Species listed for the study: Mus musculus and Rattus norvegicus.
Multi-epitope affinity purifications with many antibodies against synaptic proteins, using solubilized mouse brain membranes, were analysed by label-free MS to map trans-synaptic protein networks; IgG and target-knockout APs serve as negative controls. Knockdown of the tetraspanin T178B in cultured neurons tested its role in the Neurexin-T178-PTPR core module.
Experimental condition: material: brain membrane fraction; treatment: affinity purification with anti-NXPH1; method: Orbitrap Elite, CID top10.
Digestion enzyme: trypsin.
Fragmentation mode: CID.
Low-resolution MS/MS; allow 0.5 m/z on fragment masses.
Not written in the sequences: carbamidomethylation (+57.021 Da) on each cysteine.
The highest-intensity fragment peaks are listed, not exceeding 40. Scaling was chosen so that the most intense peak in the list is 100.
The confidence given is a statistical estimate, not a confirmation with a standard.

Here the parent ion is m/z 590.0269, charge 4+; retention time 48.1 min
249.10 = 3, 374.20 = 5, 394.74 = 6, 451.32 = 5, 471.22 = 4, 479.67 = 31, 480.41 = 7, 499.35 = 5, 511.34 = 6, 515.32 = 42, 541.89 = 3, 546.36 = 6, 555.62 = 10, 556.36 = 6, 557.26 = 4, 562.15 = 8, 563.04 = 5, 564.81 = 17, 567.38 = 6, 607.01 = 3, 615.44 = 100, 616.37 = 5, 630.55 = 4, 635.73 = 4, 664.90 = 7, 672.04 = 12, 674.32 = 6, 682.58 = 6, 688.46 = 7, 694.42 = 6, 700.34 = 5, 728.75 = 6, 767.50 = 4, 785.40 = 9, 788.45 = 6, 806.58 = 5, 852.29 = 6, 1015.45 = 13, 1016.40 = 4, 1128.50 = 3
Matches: {"LYSSM[Oxidation]SDTNLAEAGLNYHAQR": 0.99}
Calculated mass: 2356.0754 Da
Precursor error: +1.3 ppm
Share of listed intensity explained: 70%
Bond coverage: 8 of 20
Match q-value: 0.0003
Precursor neutral mass: 2356.078 Da
Order taken from the database: L1-N9, A11-E12, G14-L15, A19-R21
Peaks accounted for: 615.44 = y11^2+, 515.32 = y9^2+, 479.67 = y8^2+, 564.81 = b10^2+, 1015.45 = b9, 672.04 = y12^2+, 555.62 = b10-18^2+, 785.40 = b15^2+, 664.90 = b12^2+, 674.32 = y5, 394.74 = y6^2+, 788.45 = y6, 511.34 = y4, 700.34 = b13^2+, 374.20 = y3, 1016.40 = b9 isotope, 1128.50 = b10